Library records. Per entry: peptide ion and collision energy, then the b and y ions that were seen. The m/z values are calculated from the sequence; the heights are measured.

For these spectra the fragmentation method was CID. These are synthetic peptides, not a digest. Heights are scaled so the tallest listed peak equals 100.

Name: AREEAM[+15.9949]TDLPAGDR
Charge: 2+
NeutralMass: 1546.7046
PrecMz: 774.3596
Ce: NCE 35
masses: [628.341, 920.378, 629.790, 515.257, 1373.600, 486.231, 1033.462, 1062.488]
heights: [100, 65, 23, 12, 12, 8, 8, 4]
assignment: ["y6", "b8", "b12^2+", "y5", "b13", "b4", "b9", "y10"]

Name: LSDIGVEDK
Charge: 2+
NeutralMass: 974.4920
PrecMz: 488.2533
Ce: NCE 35
masses: [775.383, 547.272, 862.415, 201.123, 316.150, 660.356, 429.234, 391.182, 262.140, 585.324, 714.367, 829.394, 388.195]
heights: [100, 88, 37, 26, 25, 25, 24, 14, 10, 10, 6, 3, 1]
assignment: ["y7", "y5", "y8", "b2", "b3", "y6", "b4", "y3", "y2", "b6", "b7", "b8", "y7^2+"]

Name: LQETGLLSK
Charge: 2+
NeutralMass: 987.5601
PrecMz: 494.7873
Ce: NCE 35
masses: [747.425, 242.150, 618.382, 438.245, 371.193, 517.334, 347.229, 234.145, 472.240, 755.430, 875.483, 642.346]
heights: [100, 29, 18, 10, 7, 6, 5, 4, 3, 3, 3, 2]
assignment: ["y7", "b2", "y6", "y8^2+", "b3", "y5", "y3", "y2", "b4", "b7", "y8", "b6"]

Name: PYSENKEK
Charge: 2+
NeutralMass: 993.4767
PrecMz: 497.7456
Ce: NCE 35
masses: [734.368, 261.123, 477.198, 897.431, 449.219, 424.693, 518.293, 848.378, 647.336, 348.155, 367.688, 591.241, 719.336, 276.155, 360.172, 404.250]
heights: [100, 32, 21, 21, 18, 14, 14, 14, 11, 7, 7, 7, 7, 4, 4, 4]
assignment: ["y6", "b2", "b4", "y7", "y7^2+", "b7^2+", "y4", "b7", "y5", "b3", "y6^2+", "b5", "b6", "y2", "b6^2+", "y3"]

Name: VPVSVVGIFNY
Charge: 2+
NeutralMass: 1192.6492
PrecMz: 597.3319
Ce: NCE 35
masses: [751.471, 443.193, 1012.583, 712.366, 898.540, 581.366, 482.297, 296.197, 613.298, 182.081, 383.229, 556.277, 638.387]
heights: [100, 72, 17, 16, 14, 13, 12, 7, 7, 5, 2, 2, 2]
assignment: ["b8", "y3", "b10", "y6", "b9", "b6", "b5", "b3", "y5", "y1", "b4", "y4", "b7"]

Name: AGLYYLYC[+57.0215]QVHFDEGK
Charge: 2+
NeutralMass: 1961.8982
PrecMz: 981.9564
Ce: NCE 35
masses: [1282.552, 732.331, 1119.489, 595.272, 779.853, 1395.636, 1721.763, 831.400, 861.385, 959.458, 1231.582, 1368.641, 448.204, 681.361, 844.424, 946.438, 1630.736, 1759.778, 568.277, 917.927, 1515.709, 1558.699]
heights: [100, 78, 67, 44, 44, 44, 44, 33, 33, 33, 33, 33, 22, 22, 22, 22, 22, 22, 11, 11, 11, 11]
assignment: ["y10", "y6", "y9", "y5", "y12^2+", "y11", "y13", "y7", "y13^2+", "y8", "b10", "b11", "y4", "b6", "b7", "y15^2+", "b13", "b14", "b5", "y14^2+", "b12", "y12"]

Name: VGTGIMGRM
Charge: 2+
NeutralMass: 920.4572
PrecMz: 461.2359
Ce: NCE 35
masses: [494.221, 428.250, 363.181, 383.191, 664.327, 559.291, 607.305, 386.710, 411.702, 765.375, 772.413, 822.396, 150.058, 258.145]
heights: [100, 56, 50, 38, 25, 19, 19, 12, 12, 12, 12, 12, 6, 6]
assignment: ["y4", "b5", "y3", "y7^2+", "y6", "b6", "y5", "b8^2+", "y8^2+", "y7", "b8", "y8", "y1", "b3"]

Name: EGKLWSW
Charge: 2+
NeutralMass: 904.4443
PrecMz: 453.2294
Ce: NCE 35
masses: [292.129, 205.097, 478.208, 701.362, 591.293, 187.071, 614.330, 428.250, 719.388, 315.166, 351.184, 360.197, 388.708]
heights: [100, 64, 15, 7, 5, 3, 3, 2, 2, 1, 1, 1, 1]
assignment: ["y2", "y1", "y3", "b6", "y4", "b2", "b5", "b4", "y5", "b3", "b6^2+", "y5^2+", "y6^2+"]